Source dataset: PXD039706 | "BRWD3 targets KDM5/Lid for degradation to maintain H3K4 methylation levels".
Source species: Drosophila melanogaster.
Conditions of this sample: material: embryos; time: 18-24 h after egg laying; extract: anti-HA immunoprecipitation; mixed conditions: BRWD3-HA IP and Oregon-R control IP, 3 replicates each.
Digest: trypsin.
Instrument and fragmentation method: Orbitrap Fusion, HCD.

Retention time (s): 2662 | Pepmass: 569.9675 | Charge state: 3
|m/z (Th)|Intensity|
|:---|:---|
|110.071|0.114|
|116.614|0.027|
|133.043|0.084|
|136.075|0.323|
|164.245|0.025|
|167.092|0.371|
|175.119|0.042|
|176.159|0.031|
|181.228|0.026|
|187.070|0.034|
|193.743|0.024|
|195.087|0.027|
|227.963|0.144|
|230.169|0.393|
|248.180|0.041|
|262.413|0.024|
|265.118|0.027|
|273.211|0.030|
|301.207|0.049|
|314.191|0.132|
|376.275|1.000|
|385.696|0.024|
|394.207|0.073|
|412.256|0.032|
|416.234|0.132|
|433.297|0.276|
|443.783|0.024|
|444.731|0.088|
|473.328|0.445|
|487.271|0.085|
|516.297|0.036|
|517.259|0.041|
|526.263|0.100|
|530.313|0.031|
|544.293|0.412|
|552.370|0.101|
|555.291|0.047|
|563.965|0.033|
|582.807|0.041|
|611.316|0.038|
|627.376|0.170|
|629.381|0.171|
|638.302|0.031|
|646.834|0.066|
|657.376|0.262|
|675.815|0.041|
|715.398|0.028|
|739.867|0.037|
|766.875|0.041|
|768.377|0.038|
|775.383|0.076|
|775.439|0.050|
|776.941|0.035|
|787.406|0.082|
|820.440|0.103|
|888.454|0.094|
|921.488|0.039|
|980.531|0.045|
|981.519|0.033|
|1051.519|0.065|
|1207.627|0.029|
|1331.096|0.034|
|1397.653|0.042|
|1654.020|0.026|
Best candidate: (tmt)-ADAGIYTC(cam)H(cam)GK(tmt)
ID confidence: 0.90
Lower-ranked matches: none in contention
Molecular formula: C68[13C]8H120N18[15N]2O22S; Precursor error: -0.5 ppm; Explained intensity: 70%; Cleavages seen: 10 of 10; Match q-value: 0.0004; Measured neutral mass: 1706.881 Da; Residues whose order the peaks leave open: none
Peaks accounted for:
y1 +K(tmt): 376.275
y2 +G: 433.297
y3 +H(cam): 627.376
y3²⁺: 314.191
y4 +C(cam): 787.406
y4²⁺: 394.207
y5 +T: 888.454
y5²⁺: 444.731
y6 +Y: 1051.519
y6²⁺: 526.263
y7²⁺ +I: 582.807
y8²⁺ +G: 611.316
y9²⁺ +A: 646.834
b1 +(tmt)-A: 301.207
b2 +D: 416.234
b3 +A: 487.271
b4 +G: 544.293
b5 +I: 657.376
b6 +Y: 820.440
b7 +T: 921.488
b9²⁺ +C(cam)H(cam): 638.302
y4-NH3²⁺: 385.696
y6-H2O²⁺: 517.259
a1: 273.211
a4: 516.297
a5: 629.381
precursor-H2O³⁺: 563.965
int. DA: 187.070
int. YT: 265.118
immonium H: 110.071
immonium C(cam): 133.043
immonium Y: 136.075
cleaved tag: 230.169